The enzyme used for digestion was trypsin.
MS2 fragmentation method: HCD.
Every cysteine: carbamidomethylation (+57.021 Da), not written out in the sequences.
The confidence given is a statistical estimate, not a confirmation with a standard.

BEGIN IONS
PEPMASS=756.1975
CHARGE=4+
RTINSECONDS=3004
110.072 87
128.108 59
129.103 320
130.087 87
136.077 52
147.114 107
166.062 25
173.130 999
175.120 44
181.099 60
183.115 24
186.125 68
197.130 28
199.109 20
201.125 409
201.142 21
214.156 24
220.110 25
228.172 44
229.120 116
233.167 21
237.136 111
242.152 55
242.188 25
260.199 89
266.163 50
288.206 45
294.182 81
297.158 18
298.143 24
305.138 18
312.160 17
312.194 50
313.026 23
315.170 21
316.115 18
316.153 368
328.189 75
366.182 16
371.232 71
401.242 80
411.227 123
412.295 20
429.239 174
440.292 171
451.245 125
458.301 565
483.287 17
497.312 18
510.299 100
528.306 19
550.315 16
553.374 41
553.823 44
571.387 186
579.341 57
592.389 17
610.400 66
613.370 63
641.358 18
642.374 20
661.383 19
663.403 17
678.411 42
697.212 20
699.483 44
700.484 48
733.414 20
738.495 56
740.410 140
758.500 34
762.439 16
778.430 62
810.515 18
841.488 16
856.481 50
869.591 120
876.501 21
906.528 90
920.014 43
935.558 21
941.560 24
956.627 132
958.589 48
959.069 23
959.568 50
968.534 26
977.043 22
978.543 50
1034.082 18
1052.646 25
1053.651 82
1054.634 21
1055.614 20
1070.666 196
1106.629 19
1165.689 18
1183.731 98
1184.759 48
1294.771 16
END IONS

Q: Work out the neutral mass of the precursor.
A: The m/z less the proton mass (1.00728), all multiplied by 4, is 3020.761 Da.

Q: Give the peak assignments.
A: y1 147.114, y2 260.199, y4 458.301, y5 571.387, y6 699.483, y8 869.591, y9 956.627, y10 1070.666, b2 201.125, b3 316.153, b4 429.239, b5 528.306, b8 841.488, b9 978.543, b10 1106.629, b10²⁺ 553.823, b12²⁺ 661.383, b16²⁺ 920.014, y1-H2O 129.103, y1-NH3 130.087, y2-H2O 242.188, y4-H2O 440.292, y5-H2O 553.374, y7-H2O 738.495, y10-H2O 1052.646, y10-NH3 1053.651, y12-NH3 1294.771, b2-H2O 183.115, b3-H2O 298.143, b4-H2O 411.227, b5-H2O 510.299, a2 173.130, a4 401.242, internal-PT-H2O 181.099, internal-KG 186.125, internal-PT 199.109, internal-LQ-CO 214.156, internal-VK 228.172, internal-DL 229.120, internal-LQ 242.152, internal-HK 266.163, internal-LPT-H2O 294.182, internal-INS-H2O 297.158, internal-LPT 312.194, internal-INS 315.170, internal-VDL 328.189, internal-LGKL 412.295, internal-KGQH 451.245, immonium H 110.072

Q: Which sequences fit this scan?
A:
  TVDLVKGQHKSKEFLQINSLGKLPTLK, 0.99

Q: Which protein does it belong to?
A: Glutathione S-transferase theta-2B (GSTT2B, P0CG30), residues 32 to 58 (not unique: other genes encoding it, 1).

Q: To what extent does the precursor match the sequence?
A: m/z (calc) = 756.1919; error = +7.4 ppm.

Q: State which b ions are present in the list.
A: b2, b3, b4, b5, b8, b9, b10, b12 and b16.